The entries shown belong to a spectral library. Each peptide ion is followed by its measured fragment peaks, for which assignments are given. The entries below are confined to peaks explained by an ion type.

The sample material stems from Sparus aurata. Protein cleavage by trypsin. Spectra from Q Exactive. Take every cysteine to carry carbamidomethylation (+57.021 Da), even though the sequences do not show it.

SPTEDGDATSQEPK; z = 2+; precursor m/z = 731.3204
129.103 74 y1-H2O
130.087 24 y1-NH3
147.113 44 y1
157.097 66 a2
171.113 14 int(PT-CO)
185.093 61 b2
199.108 23 int(PT)
203.103 19 int(TE-CO)
226.155 24 y2-H2O
231.098 27 int(TE)
244.166 100 y2
258.145 37 a3
268.129 27 b3-H2O
355.198 41 y3-H2O
397.171 16 b4-H2O
415.182 21 b4
501.267 13 y4
530.208 15 b5
588.298 32 y5
687.805 35 y13(2+)
689.348 32 y6
722.320 16 p-H2O(2+)
760.380 55 y7
875.413 18 y8
932.429 66 y9
1029.443 17 y10-H2O
1047.455 66 y10
1158.503 15 y11-H2O
1176.495 37 y11
1277.545 42 y12
ID confidence: 0.99